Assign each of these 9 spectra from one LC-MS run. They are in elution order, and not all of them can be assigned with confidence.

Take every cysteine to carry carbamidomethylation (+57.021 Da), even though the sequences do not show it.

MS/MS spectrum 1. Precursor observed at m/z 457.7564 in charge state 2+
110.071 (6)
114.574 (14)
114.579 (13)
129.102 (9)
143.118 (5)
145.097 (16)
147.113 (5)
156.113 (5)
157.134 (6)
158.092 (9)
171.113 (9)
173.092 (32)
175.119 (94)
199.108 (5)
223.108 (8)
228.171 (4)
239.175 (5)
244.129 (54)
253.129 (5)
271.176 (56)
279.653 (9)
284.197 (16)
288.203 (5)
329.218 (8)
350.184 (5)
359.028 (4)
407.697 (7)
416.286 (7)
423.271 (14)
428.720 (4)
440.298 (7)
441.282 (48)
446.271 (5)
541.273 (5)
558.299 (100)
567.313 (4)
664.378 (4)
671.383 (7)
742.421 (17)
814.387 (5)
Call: unassigned

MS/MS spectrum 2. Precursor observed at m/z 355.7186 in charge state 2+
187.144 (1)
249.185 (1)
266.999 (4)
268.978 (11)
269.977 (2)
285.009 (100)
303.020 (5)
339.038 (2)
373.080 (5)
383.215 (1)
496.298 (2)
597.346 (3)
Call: none found

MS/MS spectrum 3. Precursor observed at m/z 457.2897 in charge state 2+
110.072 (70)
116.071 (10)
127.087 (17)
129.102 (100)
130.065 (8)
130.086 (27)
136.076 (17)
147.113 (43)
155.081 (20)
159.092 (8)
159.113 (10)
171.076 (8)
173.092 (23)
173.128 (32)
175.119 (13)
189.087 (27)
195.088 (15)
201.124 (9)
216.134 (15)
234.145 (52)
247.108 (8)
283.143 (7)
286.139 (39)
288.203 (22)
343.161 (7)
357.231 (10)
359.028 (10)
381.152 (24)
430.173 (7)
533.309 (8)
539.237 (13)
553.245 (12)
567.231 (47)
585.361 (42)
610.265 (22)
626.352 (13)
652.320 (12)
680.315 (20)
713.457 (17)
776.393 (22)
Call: SLKPVLEK - 0.45
Fragment matches: 129.10 y1-H2O; 147.11 y1; 585.36 y5; 173.13 a2; 130.09 y1-NH3; 713.46 y6; 357.23 y6²⁺; 201.12 b2
Probable second peptide in the scan: HGADWISK, charge 2, m/z 457.23; its peaks: 195.09 b2; 234.15 y2; 381.15 b4; 533.31 y4; 567.23 b5; 680.32 b6; 776.39 y7

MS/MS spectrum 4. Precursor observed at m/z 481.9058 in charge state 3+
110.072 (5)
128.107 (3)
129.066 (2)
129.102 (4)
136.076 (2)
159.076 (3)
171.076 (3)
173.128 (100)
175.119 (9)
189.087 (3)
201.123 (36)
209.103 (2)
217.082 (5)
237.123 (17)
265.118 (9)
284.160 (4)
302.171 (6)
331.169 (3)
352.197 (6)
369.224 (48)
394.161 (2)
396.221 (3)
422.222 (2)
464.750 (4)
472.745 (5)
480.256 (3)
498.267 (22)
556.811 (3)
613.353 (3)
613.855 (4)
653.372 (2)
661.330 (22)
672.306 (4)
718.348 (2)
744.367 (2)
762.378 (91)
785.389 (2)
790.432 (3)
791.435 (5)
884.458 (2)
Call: not identified
Several fragments fit a peptide of similar m/z: TVTYEPPR, charge 2, m/z 481.75; its peaks: 175.12 y1; 201.12 b2; 302.17 b3; 369.22 y3; 498.27 y4; 661.33 y5; 762.38 y6

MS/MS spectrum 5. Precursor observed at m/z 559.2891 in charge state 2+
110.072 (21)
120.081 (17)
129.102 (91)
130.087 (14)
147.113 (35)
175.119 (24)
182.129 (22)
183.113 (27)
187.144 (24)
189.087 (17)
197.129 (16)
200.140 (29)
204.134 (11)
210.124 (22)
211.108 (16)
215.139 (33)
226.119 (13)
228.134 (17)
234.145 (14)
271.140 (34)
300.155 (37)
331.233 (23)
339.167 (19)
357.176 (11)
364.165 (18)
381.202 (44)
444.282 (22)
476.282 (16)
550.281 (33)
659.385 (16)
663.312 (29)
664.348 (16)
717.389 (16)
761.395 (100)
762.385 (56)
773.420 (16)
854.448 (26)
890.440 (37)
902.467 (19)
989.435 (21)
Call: QVEPGMTTVR - 0.90
Fragment matches: 761.40 y7; 381.20 y7²⁺; 890.44 y8; 550.28 prec-H2O²⁺; 200.14 a2; 175.12 y1; 210.12 b2-H2O; 339.17 b3-H2O; 228.13 b2; 476.28 y4; 664.35 y6; 211.11 b2-NH3; 357.18 b3

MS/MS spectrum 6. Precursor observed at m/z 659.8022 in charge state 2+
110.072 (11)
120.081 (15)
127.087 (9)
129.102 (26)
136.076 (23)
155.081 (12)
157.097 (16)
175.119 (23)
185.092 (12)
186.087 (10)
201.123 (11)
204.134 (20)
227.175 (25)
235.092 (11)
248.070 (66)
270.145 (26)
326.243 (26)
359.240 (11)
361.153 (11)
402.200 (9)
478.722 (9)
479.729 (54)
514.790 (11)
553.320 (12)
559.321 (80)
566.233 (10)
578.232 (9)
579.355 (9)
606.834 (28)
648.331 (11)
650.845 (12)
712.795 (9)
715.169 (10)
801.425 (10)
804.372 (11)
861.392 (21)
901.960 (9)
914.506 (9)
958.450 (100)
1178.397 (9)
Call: SCLPGGGSGQGWR - 0.90
Fragment matches: 958.45 y10; 248.07 b2; 479.73 y10²⁺; 175.12 y1; 861.39 y9; 361.15 b3; 804.37 y8

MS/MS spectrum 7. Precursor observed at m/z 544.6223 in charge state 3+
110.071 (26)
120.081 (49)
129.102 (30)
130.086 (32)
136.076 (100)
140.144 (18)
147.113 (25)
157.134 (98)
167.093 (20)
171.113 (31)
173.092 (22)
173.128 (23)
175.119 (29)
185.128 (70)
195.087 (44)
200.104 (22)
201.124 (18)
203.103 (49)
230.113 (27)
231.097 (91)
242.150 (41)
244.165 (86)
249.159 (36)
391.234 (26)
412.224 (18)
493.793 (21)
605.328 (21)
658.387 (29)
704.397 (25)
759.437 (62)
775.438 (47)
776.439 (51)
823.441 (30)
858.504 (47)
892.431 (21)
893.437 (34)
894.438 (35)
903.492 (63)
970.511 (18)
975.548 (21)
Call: LGYTQVFPHVGANTK - 0.85
Fragment matches: 136.08 imm Y; 120.08 imm F; 130.09 y1-NH3; 171.11 b2; 129.10 y1-H2O; 823.44 y8; 110.07 imm H; 147.11 y1; 173.09 y3-NH3²⁺; 412.22 y8²⁺; 970.51 y9
Probable second peptide in the scan: LAGAAVDVFPK, charge 2, m/z 544.31; its peaks: 185.13 b2; 242.15 b3; 244.17 y2; 391.23 y3; 605.33 y5; 704.40 y6; 775.44 y7; 903.49 y9

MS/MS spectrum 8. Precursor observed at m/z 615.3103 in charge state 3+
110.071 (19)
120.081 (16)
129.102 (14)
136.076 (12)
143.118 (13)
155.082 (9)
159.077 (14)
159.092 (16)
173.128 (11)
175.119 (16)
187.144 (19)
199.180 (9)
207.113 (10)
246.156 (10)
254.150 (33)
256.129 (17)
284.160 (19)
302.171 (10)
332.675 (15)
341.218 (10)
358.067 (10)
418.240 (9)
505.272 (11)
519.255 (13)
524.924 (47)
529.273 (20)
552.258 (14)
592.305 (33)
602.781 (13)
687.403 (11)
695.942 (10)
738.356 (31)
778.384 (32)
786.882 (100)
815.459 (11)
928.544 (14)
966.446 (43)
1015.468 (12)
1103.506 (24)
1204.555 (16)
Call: not identified

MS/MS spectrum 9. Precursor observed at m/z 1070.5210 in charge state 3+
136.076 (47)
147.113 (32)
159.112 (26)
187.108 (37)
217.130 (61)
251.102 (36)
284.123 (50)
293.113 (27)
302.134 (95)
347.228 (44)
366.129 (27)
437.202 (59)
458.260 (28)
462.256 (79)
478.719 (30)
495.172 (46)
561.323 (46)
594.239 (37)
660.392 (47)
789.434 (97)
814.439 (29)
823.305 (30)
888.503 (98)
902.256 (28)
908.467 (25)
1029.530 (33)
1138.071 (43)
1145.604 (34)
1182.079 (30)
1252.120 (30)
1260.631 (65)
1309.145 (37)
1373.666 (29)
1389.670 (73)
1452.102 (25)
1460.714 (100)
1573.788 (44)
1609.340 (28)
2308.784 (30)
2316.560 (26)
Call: not identified

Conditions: Biological source: Phaffia rhodozyma. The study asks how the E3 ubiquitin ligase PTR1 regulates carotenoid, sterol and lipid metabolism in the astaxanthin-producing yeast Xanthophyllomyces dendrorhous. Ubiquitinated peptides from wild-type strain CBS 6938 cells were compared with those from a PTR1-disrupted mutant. Recorded for this sample: strain: CBS 6938; genotype: wild type; material: cells; time: 12 h culture; extract: K-ε-GG ubiquitin remnant peptide enrichment. The enzyme used for digestion was trypsin. Note that the data were acquired on Q Exactive HF-X with HCD fragmentation.